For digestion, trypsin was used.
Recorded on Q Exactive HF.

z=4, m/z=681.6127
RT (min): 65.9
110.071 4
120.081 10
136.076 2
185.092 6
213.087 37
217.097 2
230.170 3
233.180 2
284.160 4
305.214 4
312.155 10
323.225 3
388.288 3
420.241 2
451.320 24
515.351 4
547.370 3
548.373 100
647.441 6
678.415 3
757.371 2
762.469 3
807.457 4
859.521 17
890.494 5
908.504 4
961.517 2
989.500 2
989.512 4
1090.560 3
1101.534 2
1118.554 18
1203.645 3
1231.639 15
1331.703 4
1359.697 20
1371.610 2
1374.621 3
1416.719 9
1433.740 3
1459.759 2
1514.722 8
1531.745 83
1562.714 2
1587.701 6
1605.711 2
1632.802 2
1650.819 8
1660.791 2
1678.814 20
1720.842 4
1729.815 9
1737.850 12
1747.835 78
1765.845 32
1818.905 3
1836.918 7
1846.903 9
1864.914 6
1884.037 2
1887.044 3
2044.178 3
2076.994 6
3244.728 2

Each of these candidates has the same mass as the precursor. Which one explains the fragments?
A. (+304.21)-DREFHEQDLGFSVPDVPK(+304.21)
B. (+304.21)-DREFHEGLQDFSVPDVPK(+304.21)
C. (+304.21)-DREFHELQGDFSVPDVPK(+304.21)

(C)

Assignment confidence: very high, 99%
Labelled peaks: 548.373 [y2], 1531.745 [b10], 1747.835 [b12-H2O], 213.087 [PD internal], 1765.845 [b12], 451.320 [y1], 1678.814 [b11], 1359.697 [b8], 1118.554 [b6], 859.521 [y5], 1231.639 [b7], 1737.850 [a12], 312.155 [VPD internal], 120.081 [Imm-F], 1846.903 [b13-H2O], 1416.719 [b9], 1514.722 [b10-NH3], 1650.819 [a11], 1836.918 [a13], 647.441 [y3], 185.092 [PD-CO internal], 1864.914 [b13], 2076.994 [b15], 110.071 [Imm-H], 989.512 [b5], 1331.703 [a8], 305.214 [tag ion], 284.160 [SVP internal], 762.469 [y4], 1203.645 [a7], 1090.560 [a6], 420.241 [b1], 1660.791 [b11-H2O], 1101.534 [b6-NH3], 757.371 [b10-H2O^2], 961.517 [a5]